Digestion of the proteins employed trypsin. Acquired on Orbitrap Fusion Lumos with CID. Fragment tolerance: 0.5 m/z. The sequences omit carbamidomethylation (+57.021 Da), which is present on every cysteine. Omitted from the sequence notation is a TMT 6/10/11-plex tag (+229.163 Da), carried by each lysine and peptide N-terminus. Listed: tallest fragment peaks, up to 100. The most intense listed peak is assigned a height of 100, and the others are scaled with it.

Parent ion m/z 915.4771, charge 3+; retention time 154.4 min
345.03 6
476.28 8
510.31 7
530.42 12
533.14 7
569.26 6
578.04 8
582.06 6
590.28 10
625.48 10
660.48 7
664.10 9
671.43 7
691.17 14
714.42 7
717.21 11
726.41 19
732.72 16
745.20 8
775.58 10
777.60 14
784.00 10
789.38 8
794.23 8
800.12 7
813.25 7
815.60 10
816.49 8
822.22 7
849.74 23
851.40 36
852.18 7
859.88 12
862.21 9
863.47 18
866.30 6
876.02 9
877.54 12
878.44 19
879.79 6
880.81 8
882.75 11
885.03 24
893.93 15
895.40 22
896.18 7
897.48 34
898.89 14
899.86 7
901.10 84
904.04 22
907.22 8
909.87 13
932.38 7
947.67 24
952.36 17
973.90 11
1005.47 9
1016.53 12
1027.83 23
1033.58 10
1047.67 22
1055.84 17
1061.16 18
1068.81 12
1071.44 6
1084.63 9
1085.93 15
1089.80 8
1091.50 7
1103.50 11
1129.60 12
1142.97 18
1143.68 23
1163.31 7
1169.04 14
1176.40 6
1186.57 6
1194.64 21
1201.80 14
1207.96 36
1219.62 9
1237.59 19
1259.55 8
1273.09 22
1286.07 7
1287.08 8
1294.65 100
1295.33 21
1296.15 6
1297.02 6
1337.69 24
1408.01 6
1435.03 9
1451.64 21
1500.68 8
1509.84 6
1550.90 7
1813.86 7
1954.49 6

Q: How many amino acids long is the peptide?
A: 20 residues long.

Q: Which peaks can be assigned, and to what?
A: y8 2+ at 590.28 | y10 at 1337.69 | y11 at 1451.64 | y11 2+ at 726.41 | y12 at 1550.90 | y13 2+ at 849.74 | y15 2+ at 947.67 | y16 2+ at 1027.83 | y19 2+ at 1207.96 | b5 at 851.40 | b7 at 1047.67 | b8 at 1194.64 | b14 at 1813.86 | b15 2+ at 1085.93 | b16 2+ at 1142.97 | y9-NH3 at 1219.62 | y10-H2O 2+ at 660.48 | precursor-H2O 3+ at 909.87

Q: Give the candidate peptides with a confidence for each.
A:
1) TSCLCPVFVNTGFTKNPSTR, probability 0.99

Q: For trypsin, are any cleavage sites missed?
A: Yes; the enzyme missed 1, after K15.

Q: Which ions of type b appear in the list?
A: b5, b7, b8, b14, b15 and b16.

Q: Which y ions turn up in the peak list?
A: y8, y10, y11, y12, y13, y15, y16 and y19.